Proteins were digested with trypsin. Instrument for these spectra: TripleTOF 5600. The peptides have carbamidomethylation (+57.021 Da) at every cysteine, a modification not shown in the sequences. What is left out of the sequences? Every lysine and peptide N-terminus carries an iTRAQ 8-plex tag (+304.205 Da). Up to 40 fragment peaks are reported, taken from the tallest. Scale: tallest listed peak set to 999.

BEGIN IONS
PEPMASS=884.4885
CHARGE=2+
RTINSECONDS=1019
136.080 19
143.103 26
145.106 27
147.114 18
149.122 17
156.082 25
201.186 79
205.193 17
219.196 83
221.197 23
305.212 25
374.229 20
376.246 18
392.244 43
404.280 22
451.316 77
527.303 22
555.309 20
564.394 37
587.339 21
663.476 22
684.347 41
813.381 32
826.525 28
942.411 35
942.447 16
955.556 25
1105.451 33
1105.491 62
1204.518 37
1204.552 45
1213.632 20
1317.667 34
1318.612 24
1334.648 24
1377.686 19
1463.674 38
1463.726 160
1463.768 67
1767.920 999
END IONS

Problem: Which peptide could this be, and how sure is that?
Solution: SYEEEYVLK (0.99)

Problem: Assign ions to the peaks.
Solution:
* 305.212 = whole tag
* 392.244 = b1
* 451.316 = y1
* 527.303 = a2
* 555.309 = b2
* 564.394 = y2
* 663.476 = y3
* 684.347 = b3
* 813.381 = b4
* 826.525 = y4
* 942.447 = b5
* 1105.491 = b6
* 1204.552 = b7
* 1317.667 = b8

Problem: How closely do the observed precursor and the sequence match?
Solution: The computed m/z is 884.4849; the error is therefore +4.1 ppm.